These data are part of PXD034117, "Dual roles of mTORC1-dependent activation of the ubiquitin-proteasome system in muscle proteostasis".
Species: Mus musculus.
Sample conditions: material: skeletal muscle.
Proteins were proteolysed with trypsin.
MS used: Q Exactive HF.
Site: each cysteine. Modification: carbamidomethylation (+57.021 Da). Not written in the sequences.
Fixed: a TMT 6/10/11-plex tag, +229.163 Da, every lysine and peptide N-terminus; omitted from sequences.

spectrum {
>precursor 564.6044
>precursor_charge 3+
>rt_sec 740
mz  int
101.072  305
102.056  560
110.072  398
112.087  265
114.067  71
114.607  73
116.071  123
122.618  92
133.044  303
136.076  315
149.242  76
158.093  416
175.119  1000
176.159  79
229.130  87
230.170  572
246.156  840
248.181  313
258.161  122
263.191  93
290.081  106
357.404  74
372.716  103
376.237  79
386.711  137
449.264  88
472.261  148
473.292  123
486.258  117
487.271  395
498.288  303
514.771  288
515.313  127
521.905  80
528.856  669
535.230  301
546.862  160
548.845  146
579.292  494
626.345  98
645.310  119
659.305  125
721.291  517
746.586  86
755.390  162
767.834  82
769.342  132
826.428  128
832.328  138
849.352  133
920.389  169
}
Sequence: ERQEAQGECEAR
Chance of being right: 0.99
Also possible: none
Mods: only the fixed ones; Calculated mass: 1690.7896 Da; Precursor mass error: +1.1 ppm; Bond coverage: 9 of 11; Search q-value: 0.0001; Source protein: Coiled-coil domain-containing protein 102A (Ccdc102a, Q3TMW1); Location: 141-152; Taxon: Mus musculus; Observed mass: 1690.791 Da; Residues the ladder does not order: E1-R2, Q3-E4
Identified fragments:
175.119,y1
246.156,y2
230.170,cleaved tag
102.056,imm(E)
721.291,y6
579.292,b8++
158.093,y1-NH3
101.072,imm(Q)
133.044,imm(C(cam))
498.288,b2-NH3
535.230,y4
514.771,b7++
112.087,imm(R-NH3)
920.389,y8
755.390,b4-NH3
832.328,y7-NH3
386.711,b4++
849.352,y7
826.428,b5-NH3
515.313,b2
659.305,b9++
258.161,b2++
486.258,b6++
290.081,internal EC
626.345,b3-NH3
229.130,y2-NH3